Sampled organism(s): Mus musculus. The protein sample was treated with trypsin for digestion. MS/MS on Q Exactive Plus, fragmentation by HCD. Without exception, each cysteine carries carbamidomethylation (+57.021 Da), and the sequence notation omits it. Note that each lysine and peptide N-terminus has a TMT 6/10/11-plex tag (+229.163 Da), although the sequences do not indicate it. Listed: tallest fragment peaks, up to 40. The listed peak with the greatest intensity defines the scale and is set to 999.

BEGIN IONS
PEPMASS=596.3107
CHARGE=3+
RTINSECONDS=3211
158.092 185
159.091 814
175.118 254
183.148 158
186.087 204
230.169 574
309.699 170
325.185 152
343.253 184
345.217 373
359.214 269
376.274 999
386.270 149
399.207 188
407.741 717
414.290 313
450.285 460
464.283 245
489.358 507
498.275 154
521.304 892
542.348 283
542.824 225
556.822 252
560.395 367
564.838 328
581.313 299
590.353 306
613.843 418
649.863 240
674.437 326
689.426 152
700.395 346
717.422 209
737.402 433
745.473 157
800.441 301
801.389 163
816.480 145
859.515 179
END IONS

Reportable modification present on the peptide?
Yes. On the peptide: oxidation on M10.

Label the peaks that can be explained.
[(158.092, "y1-NH3"), (159.091, "immonium W"), (175.118, "y1"), (230.169, "cleaved tag"), (343.253, "b1"), (399.207, "y3"), (414.290, "b2"), (498.275, "y4"), (542.348, "b3"), (581.313, "y5-CH4SO"), (737.402, "y7-CH4SO"), (800.441, "b6")]

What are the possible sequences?
LAQSNGWGVM(ox)VSHR
Certainty: almost certain

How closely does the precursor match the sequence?
m/z calculated: 596.3122. Resulting error: -2.5 ppm.

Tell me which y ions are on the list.
y1, y3 and y4.